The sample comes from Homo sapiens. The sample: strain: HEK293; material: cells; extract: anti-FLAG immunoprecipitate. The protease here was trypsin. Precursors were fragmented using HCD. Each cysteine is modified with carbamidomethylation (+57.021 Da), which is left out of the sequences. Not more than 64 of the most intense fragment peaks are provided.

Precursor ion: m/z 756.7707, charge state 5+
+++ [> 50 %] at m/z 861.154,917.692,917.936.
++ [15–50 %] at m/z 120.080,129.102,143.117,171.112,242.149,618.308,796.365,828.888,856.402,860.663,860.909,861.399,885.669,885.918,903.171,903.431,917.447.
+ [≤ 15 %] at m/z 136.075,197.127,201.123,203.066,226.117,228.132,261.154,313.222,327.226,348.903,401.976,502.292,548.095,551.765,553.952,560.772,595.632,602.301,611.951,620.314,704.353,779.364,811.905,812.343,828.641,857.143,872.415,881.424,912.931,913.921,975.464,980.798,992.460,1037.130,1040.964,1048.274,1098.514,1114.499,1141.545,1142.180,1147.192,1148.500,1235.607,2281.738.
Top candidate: IGAVEEELNRVTELFMDNKNELDQCKSDLQNK (high, 90%)
PTMs: only the fixed ones
Formula: C158H259N45O58S2
Theoretical neutral mass: 3778.8142 Da
Mass error: +0.8 ppm
Intensity explained: 27%
Cleavages seen: 10 of 31
Protein: Kinesin-like protein KIF11 (KIF11, P52732)
Neutral mass: 3778.817 Da
Peak identities: 171.11 [b2], 917.45 [y15^2], 129.10 [y1-H2O], 242.15 [b3], 143.12 [a2], 120.08 [imm(F)], 796.37 [y13^2], 551.77 [y9-H2O^2], 228.13 [int(GAV)], 502.29 [y4], 1147.19 [y28^3], 704.35 [y6], 975.46 [y8-NH3], 261.15 [y2], 560.77 [y9^2], 611.95 [y15^3], 992.46 [y8]